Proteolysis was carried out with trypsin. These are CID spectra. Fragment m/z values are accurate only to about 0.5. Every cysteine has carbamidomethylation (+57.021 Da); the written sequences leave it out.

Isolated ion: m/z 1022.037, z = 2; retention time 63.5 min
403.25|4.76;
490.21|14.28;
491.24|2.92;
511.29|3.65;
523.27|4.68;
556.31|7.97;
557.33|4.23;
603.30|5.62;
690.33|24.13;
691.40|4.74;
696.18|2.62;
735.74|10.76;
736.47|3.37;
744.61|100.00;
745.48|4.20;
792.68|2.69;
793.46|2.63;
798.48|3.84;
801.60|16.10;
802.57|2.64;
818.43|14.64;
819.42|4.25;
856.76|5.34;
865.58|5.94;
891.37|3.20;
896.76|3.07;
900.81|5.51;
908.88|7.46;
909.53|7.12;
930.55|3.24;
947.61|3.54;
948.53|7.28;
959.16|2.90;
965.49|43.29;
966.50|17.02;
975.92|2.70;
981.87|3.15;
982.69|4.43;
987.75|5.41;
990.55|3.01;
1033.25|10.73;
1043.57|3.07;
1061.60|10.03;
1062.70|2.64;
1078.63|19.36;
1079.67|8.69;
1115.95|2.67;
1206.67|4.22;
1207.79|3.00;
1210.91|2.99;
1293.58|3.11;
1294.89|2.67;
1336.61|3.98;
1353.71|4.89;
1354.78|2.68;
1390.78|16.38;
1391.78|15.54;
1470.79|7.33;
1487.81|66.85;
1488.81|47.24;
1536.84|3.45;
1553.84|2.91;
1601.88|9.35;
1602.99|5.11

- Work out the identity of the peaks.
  {"y4": 403.25, "y5": 490.21, "y5 13C": 491.24, "b5": 556.31, "y6": 603.30, "y7": 690.33, "y7 13C": 691.40, "y14^2": 744.61, "y15^2": 801.60, "y8": 818.43, "y16^2": 865.58, "y9 or b9": 965.49, "b10-NH3 or y10-NH3": 1061.60, "b10 or y10": 1078.63, "y11": 1206.67, "y12": 1293.58, "b12-NH3": 1336.61, "b12": 1353.71, "b12 13C": 1354.78, "y13": 1390.78, "y13 13C": 1391.78, "y14-NH3": 1470.79, "y14": 1487.81, "y14 13C": 1488.81, "b14-NH3": 1536.84, "b14": 1553.84, "y15": 1601.88, "y15 13C": 1602.99}

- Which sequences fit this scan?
  LLSQNPPSQIFQSLSGNGR - 0.99

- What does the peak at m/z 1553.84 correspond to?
  It is b14 at m/z 1553.84: the first 14 residues (LLSQNPPSQIFQSL), charge 1+.

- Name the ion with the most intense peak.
  Identity of m/z 744.61: y14^2 - the last 14 residues (PPSQIFQSLSGNGR), charge 2+.